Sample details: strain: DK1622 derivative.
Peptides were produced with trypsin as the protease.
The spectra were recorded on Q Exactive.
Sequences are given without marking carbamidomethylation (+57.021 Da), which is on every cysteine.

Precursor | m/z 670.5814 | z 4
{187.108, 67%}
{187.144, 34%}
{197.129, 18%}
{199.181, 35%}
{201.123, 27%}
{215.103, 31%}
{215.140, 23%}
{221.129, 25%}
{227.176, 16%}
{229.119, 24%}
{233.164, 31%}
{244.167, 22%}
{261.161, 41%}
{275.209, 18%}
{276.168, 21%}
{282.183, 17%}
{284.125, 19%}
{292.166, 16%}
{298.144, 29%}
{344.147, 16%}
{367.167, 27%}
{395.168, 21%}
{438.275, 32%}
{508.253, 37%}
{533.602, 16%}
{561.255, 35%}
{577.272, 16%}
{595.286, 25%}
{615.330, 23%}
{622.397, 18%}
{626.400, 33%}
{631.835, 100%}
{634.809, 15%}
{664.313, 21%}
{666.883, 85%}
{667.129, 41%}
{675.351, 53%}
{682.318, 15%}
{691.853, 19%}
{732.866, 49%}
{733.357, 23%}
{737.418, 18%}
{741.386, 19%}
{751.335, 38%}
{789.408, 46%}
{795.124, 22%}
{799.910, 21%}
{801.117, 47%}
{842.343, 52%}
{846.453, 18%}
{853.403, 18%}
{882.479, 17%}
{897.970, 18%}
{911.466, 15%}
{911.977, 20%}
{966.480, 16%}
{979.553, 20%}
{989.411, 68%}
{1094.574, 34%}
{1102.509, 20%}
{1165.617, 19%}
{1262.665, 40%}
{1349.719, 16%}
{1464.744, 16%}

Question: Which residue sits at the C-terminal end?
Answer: Lysine, written K.

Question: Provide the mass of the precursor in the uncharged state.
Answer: Evaluating 4 × (m/z − 1.00728) gives 2678.296 Da.

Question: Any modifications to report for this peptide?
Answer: None to report.

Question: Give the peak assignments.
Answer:
y11 2+	631.835
b8	989.411
y12 2+	675.351
b7	842.343
y13 2+	732.866
y14 2+	789.408
FL internal	261.161
y11	1262.665
b4	508.253
LL-CO internal	199.181
y9	1094.574
y3	438.275
FL-CO internal	233.164
b5 2+	298.144
LS internal	201.123
a3	367.167
b5	595.286
LD internal	229.119
b6-H2O	664.313
b3	395.168
b9	1102.509
y8	979.553
PAD internal	284.125
y10	1165.617
y6	737.418
y5	622.397
y2	275.209
y12	1349.719
LL internal	227.176
b5-H2O	577.272
YK internal	292.166
y13	1464.744
b6	682.318

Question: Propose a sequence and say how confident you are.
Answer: HEQLSSCFLLDSPADELDAIYKK
P(correct): 99%

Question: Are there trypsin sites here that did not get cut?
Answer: Missed cleavage count: 1; located after K22.

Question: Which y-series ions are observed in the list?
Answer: y2, y3, y5, y6, y8, y9, y10, y11, y12, y13 and y14.

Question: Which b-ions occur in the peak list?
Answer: b3, b4, b5, b6, b7, b8 and b9.

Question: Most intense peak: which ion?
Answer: It is y11 2+ at m/z 631.835: the last 11 residues (PADELDAIYKK), charge 2+.